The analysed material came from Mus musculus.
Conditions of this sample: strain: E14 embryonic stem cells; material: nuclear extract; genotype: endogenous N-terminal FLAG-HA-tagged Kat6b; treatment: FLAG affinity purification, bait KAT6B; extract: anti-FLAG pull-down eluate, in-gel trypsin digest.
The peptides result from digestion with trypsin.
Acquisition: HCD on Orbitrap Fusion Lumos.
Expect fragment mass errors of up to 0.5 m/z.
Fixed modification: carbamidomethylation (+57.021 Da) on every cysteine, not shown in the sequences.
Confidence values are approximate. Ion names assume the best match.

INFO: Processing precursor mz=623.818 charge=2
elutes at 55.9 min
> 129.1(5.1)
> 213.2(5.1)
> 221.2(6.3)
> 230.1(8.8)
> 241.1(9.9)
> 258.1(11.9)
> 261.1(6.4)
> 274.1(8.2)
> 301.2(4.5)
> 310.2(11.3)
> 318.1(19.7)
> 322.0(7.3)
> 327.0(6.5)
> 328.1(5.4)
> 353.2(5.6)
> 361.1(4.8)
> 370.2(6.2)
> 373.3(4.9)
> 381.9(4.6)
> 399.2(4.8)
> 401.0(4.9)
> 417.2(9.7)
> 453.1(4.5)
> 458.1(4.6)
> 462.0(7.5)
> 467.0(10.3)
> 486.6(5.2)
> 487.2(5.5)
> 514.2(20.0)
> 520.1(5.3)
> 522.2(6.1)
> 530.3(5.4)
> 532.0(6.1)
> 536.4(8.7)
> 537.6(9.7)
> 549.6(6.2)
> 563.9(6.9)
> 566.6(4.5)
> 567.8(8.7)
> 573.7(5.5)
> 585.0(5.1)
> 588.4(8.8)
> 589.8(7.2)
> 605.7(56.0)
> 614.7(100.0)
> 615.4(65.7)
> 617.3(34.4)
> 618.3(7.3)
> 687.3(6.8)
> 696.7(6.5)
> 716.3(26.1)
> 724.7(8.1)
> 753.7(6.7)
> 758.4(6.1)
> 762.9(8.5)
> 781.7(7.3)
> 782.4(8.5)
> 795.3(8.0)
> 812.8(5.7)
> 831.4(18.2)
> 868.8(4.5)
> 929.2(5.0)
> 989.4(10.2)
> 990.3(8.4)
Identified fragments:
261.1: y2
318.1: y3
417.2: y4
530.3: y5
617.3: y6
716.3: y7
831.4: y8
989.4: y10
258.1: b2
129.1: y1-H2O
241.1: b2-NH3
327.0: b3-H2O
514.2: b5-NH3
230.1: a2
614.7: prec-H2O^2+
618.3: y6 M+1
Best match: QESADVSLVGNK
Match probability: 0.99
PTMs: none
Chemical formula: C51H87N15O21
Calculated monoisotopic mass: 1245.6201 Da
Backbone bonds with an ion: 8 of 11
Source protein: Histone acetyltransferase KAT6B (Kat6b, Q8BRB7)
Protein positions: 492-503
Organism: Mus musculus
Order not fixed by the main ion series: Q1-E2, S3-A4, N11-K12